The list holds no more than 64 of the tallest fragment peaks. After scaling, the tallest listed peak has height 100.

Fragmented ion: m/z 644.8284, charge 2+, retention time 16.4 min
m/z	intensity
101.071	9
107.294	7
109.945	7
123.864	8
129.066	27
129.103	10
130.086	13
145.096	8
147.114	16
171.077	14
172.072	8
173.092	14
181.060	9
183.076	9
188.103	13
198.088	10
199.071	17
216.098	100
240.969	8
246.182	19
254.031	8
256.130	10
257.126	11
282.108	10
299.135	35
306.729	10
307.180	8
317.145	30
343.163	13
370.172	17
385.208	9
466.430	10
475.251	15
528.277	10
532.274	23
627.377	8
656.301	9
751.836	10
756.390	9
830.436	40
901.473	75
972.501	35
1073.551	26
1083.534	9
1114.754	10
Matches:
* TNTAAGQIGNDVK | almost certain, 99%
Mods: none; Formula: C52H89N17O21; Monoisotopic mass: 1287.6419 Da; Explained intensity: 76%; Precursor neutral mass: 1287.642 Da; Cleavage: one end was not made by the enzyme; Order not fixed by the main ion series: T1-N2, G6-I8, N10-D11
Peak labels: 216.098: b2 | 901.473: y9 | 830.436: y8 | 299.135: b3-H2O | 972.501: y10 | 317.145: b3 | 129.066: internal AG | 1073.551: y11 | 532.274: y5 | 246.182: y2 | 370.172: b4-H2O | 199.071: b2-NH3 | 147.114: y1 | 475.251: y4 | 173.092: internal TA | 188.103: a2 | 130.086: y1-NH3 | 257.126: internal AGQ | 129.103: y1-H2O | 528.277: y11-H2O^2 | 198.088: b2-H2O | 756.390: y7-NH3 | 101.071: Imm-Q | 172.072: internal GN | 145.096: internal TA-CO

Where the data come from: Digestion enzyme: trypsin. The measurements used Q Exactive HF as the mass spectrometer and HCD for fragmentation.